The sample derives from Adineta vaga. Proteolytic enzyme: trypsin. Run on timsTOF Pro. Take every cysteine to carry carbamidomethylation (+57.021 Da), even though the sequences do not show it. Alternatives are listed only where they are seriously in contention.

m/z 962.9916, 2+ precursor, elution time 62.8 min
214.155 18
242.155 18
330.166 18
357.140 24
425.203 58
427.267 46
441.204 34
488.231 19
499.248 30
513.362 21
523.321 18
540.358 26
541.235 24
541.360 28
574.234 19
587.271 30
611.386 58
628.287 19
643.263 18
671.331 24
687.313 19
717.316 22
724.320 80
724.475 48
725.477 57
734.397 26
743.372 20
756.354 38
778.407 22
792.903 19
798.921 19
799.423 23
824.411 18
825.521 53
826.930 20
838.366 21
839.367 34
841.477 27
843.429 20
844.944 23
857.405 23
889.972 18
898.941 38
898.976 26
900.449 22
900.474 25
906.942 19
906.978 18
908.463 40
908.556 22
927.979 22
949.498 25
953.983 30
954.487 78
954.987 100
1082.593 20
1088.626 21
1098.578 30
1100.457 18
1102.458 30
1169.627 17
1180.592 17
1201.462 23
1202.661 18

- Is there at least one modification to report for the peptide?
  No, nothing to report.

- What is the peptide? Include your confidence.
  KQGLLALTFDNPSDYDK - 0.99

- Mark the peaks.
  425.203: y(3)+ | 724.320: y(6)+ | 838.366: y(7)+ | 1100.457: y(9)+ | 898.941: y(16)++ | 427.267: b(4)+ | 540.358: b(5)+ | 611.386: b(6)+ | 724.475: b(7)+ | 825.521: b(8)+ | 523.321: b(5)-NH3+ | 953.983: p-H2O++ | 954.487: p-NH3++ | 954.987: p-NH3++ M+1

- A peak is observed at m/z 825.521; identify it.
  m/z 825.521: b(8)+, the first 8 residues (KQGLLALT), charge 1+.

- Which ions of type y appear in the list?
  y3, y6, y7, y9 and y16.

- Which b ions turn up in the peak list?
  b4, b5, b6, b7 and b8.